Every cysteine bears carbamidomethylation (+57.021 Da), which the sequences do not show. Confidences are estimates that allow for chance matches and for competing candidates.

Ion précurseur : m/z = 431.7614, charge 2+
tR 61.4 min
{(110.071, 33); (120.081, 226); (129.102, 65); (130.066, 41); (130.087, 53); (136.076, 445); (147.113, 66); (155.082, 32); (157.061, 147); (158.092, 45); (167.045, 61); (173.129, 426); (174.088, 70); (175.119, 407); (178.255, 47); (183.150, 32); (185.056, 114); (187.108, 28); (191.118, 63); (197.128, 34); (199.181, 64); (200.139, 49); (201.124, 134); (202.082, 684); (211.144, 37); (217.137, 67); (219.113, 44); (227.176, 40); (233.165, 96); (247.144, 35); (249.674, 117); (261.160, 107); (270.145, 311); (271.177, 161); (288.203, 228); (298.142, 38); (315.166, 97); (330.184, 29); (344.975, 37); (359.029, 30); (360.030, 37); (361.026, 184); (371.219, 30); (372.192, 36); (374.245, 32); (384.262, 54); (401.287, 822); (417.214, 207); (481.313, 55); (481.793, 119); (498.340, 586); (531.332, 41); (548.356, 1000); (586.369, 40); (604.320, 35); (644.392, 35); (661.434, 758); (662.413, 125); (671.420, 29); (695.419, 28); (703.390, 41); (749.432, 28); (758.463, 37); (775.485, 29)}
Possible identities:
* SNLFIIR | 99%
Modifications: none | Monoisotopic mass: 861.5072 Da | Explained intensity: 56% | Bonds covered: 6 of 6 | Measured neutral mass: 861.508 Da | Stretches of unproven order: none
Annotated peaks:
y4 548.356
y3 401.287
y5 661.434
b2 202.082
y1 175.119
y2 288.203
Imm-F 120.081
y2-NH3 271.177
b2-NH3 185.056
internal LF 261.160
b3 315.166
internal LF-CO 233.165
a2 174.088
internal II-CO 199.181
y3-NH3 384.262
y1-NH3 158.092
y4-NH3 531.332
internal II 227.176
b3-NH3 298.142
y6-NH3 758.463
internal LFI 374.245
y6 775.485

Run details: The sample is from Moorella thermoacetica ATCC 39073. Sample details: strain: ATCC 39073. Digestion enzyme: trypsin. Acquired on Orbitrap Fusion Lumos with HCD.